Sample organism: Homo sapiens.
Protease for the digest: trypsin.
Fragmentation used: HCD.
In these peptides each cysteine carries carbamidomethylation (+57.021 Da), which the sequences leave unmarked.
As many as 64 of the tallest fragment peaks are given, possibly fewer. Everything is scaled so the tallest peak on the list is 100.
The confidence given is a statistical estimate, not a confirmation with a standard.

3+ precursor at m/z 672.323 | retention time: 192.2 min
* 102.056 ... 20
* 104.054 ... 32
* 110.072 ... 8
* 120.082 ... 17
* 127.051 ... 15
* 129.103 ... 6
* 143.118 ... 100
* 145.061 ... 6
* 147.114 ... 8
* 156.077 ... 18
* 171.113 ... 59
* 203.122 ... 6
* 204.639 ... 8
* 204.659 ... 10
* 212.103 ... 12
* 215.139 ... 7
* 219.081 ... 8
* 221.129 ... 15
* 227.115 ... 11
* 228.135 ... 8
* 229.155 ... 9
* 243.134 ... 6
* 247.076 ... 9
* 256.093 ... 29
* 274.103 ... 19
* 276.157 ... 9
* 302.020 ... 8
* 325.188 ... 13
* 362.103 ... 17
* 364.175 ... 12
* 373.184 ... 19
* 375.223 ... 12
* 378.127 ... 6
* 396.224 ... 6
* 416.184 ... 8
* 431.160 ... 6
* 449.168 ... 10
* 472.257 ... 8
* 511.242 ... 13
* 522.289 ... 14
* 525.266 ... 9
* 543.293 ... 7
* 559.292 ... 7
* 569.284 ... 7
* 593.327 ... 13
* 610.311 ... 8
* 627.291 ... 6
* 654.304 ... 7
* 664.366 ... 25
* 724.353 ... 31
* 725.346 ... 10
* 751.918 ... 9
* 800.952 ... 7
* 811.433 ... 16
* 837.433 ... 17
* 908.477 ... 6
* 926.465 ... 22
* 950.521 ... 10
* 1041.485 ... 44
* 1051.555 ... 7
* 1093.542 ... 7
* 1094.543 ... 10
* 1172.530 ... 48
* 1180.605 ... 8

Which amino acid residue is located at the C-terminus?
H = histidine.

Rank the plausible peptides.
GSELETAM[Oxidation]ETLINVFHAH (confident, 99%)

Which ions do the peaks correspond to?
imm. M at 104.054; y6 at 724.353; b3-18 at 256.093; imm. E at 102.056; b3 at 274.103; y1 at 156.077; imm. F at 120.082; y7 at 837.433; b2-18 at 127.051; y4 at 511.242; y3 at 364.175; y2 at 227.115; y8 at 950.521; internal-ETAM[Oxidation] at 449.168; y5 at 610.311; y10 at 1180.605; imm. H at 110.072; y9 at 1051.555; b2 at 145.061

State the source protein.
Protein S100-A1 (S100A1, P23297), residues 2 to 19.

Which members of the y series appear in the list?
y1, y2, y3, y4, y5, y6, y7, y8, y9 and y10.